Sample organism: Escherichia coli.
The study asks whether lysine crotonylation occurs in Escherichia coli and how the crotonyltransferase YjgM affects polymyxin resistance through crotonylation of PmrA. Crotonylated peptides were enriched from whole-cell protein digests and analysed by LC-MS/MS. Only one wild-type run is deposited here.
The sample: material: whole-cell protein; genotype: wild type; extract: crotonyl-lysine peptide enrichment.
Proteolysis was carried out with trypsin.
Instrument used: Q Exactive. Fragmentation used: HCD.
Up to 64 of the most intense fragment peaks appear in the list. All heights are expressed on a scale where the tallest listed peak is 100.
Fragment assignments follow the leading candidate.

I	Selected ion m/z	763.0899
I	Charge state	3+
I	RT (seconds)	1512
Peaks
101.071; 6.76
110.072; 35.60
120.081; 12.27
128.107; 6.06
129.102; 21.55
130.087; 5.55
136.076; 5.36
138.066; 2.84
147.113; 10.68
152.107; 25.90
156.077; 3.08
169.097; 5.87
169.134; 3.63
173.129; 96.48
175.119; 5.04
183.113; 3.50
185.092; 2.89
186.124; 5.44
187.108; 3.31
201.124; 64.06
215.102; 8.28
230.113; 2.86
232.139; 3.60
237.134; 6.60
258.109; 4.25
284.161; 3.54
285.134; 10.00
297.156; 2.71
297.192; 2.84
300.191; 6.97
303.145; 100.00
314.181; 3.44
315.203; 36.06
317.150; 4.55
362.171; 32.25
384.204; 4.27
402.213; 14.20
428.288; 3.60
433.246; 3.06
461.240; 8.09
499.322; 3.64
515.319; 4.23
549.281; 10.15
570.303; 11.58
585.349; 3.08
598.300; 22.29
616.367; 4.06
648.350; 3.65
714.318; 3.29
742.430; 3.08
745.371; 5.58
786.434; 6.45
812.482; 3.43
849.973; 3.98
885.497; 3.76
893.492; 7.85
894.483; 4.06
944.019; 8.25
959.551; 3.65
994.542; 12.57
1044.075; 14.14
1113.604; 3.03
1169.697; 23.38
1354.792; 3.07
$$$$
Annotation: 147.113 y1 +K, 315.203 y3 +PA, 428.288 y4 +L, 515.319 y5 +S, 616.367 y6 +T, 812.482 y7 +K[Crotonyl], 959.551 y8 +F, 1169.697 y10 +PL, 585.349 y10^2+, 1354.792 y12 +GK, 849.973 y15^2+ +SEQ, 893.492 y16^2+ +S, 944.019 y17^2+ +T, 994.542 y18^2+ +T, 1044.075 y19^2+ +V, 201.124 b2 +TV, 300.191 b3 +V, 129.102 y1-H2O, 130.087 y1-NH3, 297.192 y3-H2O, 183.113 b2-H2O, 173.129 a2, 169.097 internal PA, 186.124 internal GK, 230.113 internal EQ-CO, 258.109 internal EQ, 314.181 internal QGK, 101.071 Q immonium, 120.081 F immonium
Rank 1: TVVTTSSEQGKPLFK[Crotonyl]TSLPAK, 0.90
Molecular formula: C103H171N25O33 | Cleavages seen: 14 of 20 | Protein: Uncharacterized tRNA/rRNA methyltransferase YfiF (yfiF, P0AGJ6) | Location: 271-291 | Protein's organism: Escherichia coli | Neutral mass: 2286.248 Da | Termini: one end was not made by the enzyme | Residues the ladder does not order: T1-V2, S7-Q9, G10-K11, P12-L13, P19-A20